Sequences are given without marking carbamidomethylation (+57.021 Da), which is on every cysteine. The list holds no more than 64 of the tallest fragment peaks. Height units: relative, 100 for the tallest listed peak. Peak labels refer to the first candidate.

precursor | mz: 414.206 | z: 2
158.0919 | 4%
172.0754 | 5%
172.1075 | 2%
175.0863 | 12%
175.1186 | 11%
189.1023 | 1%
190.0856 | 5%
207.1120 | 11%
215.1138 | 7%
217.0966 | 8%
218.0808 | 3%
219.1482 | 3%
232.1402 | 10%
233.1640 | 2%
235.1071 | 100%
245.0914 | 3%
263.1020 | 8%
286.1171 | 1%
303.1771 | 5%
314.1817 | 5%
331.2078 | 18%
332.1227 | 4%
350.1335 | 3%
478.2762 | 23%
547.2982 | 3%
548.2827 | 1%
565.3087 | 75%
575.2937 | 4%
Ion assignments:
175.1186 y1 +R
232.1402 y2 +G
331.2078 y3 +V
478.2762 y4 +F
565.3087 y5 +S
263.1020 b2 +DF
350.1335 b3 +S
158.0919 y1-NH3
215.1138 y2-NH3
314.1817 y3-NH3
547.2982 y5-H2O
548.2827 y5-NH3
245.0914 b2-H2O
332.1227 b3-H2O
235.1071 a2
First choice: DFSFVGR (confidence 99%)
Modified residues: none | Molecular formula: C38H54N10O11 | Theoretical neutral mass: 826.3974 Da | Explained intensity: 82% | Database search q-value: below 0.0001 | Taxon: Pseudomonas aeruginosa | Precursor neutral mass: 826.397 Da | Order not fixed by the main ion series: D1-F2

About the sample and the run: This sample is of Pseudomonas aeruginosa PAO1 origin. The digesting enzyme was trypsin. Which instrument? Q Exactive.